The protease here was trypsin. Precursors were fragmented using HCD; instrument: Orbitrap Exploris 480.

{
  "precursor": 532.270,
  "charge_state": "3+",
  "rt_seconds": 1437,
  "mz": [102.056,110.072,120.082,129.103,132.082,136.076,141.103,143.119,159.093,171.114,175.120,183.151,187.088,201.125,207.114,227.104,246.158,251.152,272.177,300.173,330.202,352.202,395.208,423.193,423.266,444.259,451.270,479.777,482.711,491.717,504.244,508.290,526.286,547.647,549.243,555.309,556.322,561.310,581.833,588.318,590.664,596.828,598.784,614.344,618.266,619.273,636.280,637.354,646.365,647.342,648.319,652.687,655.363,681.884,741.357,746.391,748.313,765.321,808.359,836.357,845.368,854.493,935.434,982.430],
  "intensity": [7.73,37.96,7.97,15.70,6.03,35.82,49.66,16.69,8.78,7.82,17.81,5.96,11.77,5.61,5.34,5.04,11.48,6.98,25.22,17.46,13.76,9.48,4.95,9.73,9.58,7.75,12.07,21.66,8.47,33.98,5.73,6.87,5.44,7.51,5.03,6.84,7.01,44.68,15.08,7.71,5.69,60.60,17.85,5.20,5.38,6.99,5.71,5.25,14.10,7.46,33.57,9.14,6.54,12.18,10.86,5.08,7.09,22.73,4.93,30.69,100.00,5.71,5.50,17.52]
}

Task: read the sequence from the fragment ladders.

Since the precursor at m/z 532.270 has charge 3+, its neutral mass is 1593.788 Da.

y ions, from the C-terminus, starting at water plus a proton (19.018):
y1 175.120: +156.102 = R
y2 246.158: +71.038 = A
y4 504.244: +258.086 = maybe E + E
y5 619.273: +115.029 = D
y6 748.313: +129.040 = E
y7 845.368: +97.055 = P
y8 982.430: +137.062 = H
Whole peptide (MH+) minus the last y ion: 612.37 = an unread stretch

What the steps support is [612.37 Da]HPED[258.086 Da]AR; they leave the rest open.

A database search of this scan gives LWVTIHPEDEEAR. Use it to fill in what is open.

Gap 612.37 -> LWVTI (612.364)
Gap 258.086 -> EE (258.085)
Its calculated mass is 1593.779 Da, and the precursor gives 1593.788.

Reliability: very strong
Peak identities: 102.056 [E immonium]; 110.072 [H immonium]; 159.093 [W immonium]; 175.120 [y1]; 246.158 [y2]; 272.177 [a2]; 300.173 [b2]; 352.202 [int. TIH]; 451.270 [int. VTIH]; 482.711 [y8-H2O++]; 491.717 [y8++]; 504.244 [y4]; 598.784 [y10++]; 619.273 [y5]; 648.319 [y11++]; 741.357 [y12++]; 748.313 [y6]; 845.368 [y7]; 982.430 [y8]
Likely interfering peptide: DRNYSEAVAYAIDKEARR/4 at m/z 532.52, with 549.243 [b4]; 636.280 [b5]; 765.321 [b6]; 836.357 [b7]